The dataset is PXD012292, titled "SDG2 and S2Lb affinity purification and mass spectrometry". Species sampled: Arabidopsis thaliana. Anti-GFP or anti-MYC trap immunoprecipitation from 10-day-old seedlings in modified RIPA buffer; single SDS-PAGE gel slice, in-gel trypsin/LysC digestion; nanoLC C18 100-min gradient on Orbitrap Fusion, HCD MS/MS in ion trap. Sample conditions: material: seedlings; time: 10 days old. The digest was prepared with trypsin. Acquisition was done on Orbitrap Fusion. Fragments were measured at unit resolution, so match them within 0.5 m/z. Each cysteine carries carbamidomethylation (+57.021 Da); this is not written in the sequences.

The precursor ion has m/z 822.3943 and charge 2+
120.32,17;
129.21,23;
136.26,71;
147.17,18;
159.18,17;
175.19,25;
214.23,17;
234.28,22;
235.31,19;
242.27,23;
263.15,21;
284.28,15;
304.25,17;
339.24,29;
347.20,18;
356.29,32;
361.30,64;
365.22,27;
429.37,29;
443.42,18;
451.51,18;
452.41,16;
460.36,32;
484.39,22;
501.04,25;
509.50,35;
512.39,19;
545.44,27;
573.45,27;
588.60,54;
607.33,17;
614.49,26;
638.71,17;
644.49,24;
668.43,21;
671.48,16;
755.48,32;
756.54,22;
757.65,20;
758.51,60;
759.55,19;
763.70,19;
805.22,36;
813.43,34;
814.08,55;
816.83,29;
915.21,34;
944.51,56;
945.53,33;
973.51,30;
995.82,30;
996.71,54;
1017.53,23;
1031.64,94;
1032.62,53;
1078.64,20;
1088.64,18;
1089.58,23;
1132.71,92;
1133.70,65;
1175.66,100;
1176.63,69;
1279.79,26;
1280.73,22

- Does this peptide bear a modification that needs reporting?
  Modifications to report: none.

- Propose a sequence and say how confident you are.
  - YSNFTSWNALVGER - 99%

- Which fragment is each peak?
  175.19 y1+; 304.25 y2+; 361.30 y3+; 460.36 y4+; 573.45 y5+; 644.49 y6+; 758.51 y7+; 944.51 y8+; 1031.64 y9+; 1132.71 y10+; 1279.79 y11+; 365.22 b3+; 512.39 b4+; 347.20 b3-H2O+; 484.39 a4+; 813.43 precursor-H2O++; 159.18 imm. W; 759.55 y7+ M+1; 945.53 y8+ M+1; 1032.62 y9+ M+1; 1133.70 y10+ M+1; 1280.73 y11+ M+1

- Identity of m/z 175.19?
  That's y1+ at m/z 175.19, in other words the last residue (R), charge 1+.

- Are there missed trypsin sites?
  Zero.

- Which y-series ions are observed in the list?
  y1, y2, y3, y4, y5, y6, y7, y8, y9, y10 and y11.